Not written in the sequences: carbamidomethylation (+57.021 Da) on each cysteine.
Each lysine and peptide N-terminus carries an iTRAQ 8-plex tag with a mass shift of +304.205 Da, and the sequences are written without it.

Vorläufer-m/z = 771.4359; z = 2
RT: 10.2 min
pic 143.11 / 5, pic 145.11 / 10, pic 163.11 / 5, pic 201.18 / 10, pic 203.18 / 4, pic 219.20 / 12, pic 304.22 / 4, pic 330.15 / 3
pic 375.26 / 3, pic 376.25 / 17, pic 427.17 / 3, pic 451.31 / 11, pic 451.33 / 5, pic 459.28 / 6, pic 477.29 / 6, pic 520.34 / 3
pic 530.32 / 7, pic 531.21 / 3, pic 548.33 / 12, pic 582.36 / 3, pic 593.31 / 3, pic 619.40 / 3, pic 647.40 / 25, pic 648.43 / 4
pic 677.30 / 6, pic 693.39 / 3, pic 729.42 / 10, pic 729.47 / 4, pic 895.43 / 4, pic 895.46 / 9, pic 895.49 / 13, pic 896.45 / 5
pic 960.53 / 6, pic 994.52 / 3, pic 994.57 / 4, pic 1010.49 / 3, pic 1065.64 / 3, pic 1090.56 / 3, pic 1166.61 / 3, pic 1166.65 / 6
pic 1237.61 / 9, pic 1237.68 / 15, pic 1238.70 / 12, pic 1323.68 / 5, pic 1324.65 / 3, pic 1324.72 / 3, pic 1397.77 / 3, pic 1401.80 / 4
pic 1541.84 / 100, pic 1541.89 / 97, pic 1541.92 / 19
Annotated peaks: b1 = 376.25 | y1 = 451.31 | b2-H2O = 459.28 | b2 = 477.29 | a3 = 520.34 | b3-H2O = 530.32 | b3 = 548.33 | y2 = 582.36 | b4 = 647.40 | y3-H2O = 693.39 | y5 = 895.49 | b7 = 960.53 | y6 = 994.57 | y8 = 1166.65
Best hit: ATAVPSEMK (prob. 99%)
Chemical formula: C53[13C]14H116N16[15N]2O20S
Calculated monoisotopic mass: 1540.8744 Da
Precursor error: -11.1 ppm
Matched intensity: 23%
Backbone bonds with an ion: 6 of 8
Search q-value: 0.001
Observed mass: 1540.857 Da

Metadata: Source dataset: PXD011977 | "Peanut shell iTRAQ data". organism=Arachis hypogaea. The sample: run type: fraction series; material: shell; extract: high-pH reversed-phase peptide fraction; itraq channels: mixed treatment conditions. The peptides result from digestion with trypsin. Measured on TripleTOF 5600.